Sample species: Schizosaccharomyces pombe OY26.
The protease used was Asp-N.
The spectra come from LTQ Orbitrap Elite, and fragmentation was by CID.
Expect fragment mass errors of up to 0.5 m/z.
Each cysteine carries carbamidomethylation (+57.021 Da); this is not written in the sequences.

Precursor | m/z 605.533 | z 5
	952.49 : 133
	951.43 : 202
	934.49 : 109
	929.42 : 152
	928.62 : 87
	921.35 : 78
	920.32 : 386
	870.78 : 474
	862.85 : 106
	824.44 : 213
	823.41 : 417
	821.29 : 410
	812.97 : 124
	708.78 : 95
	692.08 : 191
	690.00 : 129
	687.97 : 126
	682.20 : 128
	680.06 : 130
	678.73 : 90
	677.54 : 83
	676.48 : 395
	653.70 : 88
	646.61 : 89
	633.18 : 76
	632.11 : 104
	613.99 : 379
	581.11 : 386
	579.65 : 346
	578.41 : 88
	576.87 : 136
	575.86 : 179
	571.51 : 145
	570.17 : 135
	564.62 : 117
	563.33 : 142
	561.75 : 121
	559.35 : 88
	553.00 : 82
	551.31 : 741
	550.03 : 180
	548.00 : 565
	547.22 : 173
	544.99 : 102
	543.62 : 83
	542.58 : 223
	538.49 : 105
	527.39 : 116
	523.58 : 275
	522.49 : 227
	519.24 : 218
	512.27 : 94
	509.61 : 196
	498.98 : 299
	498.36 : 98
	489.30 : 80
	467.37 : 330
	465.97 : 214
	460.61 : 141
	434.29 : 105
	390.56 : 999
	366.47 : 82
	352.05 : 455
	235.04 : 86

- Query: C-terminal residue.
  Cysteine, i.e. C.

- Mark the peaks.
  434.29 is y(3) +RVC | 563.33 is y(4) +E | 676.48 is y(5) +I | 823.41 is y(6) +F | 951.43 is y(7) +Q | 928.62 is y(15)^2 | 527.39 is b(9)^2 | 548.00 is b(14)^3 | 870.78 is b(15)^2 +V | 920.32 is b(16)^2 +V | 613.99 is b(16)^3 | 934.49 is y(7)-17 | 821.29 is b(14)^2 or b(21)^3 | 677.54 is y(5)+i | 824.44 is y(6)+i | 952.49 is y(7)+i

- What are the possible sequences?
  {"DVREVARRADILVFVVPHQFIERVC": 0.99}

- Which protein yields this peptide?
  Glycerol-3-phosphate dehydrogenase [NAD(+)] 1 (gpd1, P21696), residues 102 to 126.

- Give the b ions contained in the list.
  b9, b14, b15 and b16.

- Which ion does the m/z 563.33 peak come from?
  The peak at m/z 563.33 belongs to y(4), i.e. the last 4 residues (ERVC), charge 1+.

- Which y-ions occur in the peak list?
  y3, y4, y5, y6, y7 and y15.